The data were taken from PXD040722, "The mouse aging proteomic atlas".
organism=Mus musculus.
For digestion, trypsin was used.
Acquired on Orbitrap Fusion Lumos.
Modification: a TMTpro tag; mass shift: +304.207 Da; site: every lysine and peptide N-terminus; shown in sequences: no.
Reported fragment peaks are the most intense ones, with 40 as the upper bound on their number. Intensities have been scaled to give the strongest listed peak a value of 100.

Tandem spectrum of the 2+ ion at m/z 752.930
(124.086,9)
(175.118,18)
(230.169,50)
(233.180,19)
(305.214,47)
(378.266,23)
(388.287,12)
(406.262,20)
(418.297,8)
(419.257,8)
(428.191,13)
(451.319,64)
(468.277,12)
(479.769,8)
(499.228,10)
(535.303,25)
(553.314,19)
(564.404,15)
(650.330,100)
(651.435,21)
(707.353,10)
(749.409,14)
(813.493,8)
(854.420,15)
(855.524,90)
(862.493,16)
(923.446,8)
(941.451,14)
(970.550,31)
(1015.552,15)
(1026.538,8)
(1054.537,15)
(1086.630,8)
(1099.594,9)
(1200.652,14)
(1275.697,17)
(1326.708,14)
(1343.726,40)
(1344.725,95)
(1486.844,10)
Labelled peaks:
451.32,y1 +K
564.40,y2 +L
651.44,y3 +S
855.52,y5 +GF
970.55,y6 +D
1099.59,y7 +E
406.26,b1 +T
535.30,b2 +E
650.33,b3 +D
707.35,b4 +G
854.42,b5 +F
941.45,b6 +S
1054.54,b7 +L
419.26,y5-H2O(2+)
923.45,b6-H2O
378.27,a1
1026.54,a7
305.21,tag ion
Sequences that fit:
- TEDGFSLK (firm)
Formula: C55[13C]14H111N11[15N]4O21
Theoretical neutral mass: 1503.8430 Da
Share of listed intensity explained: 55%
Bond coverage: 7 of 7
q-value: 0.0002
Residues whose order the peaks leave open: none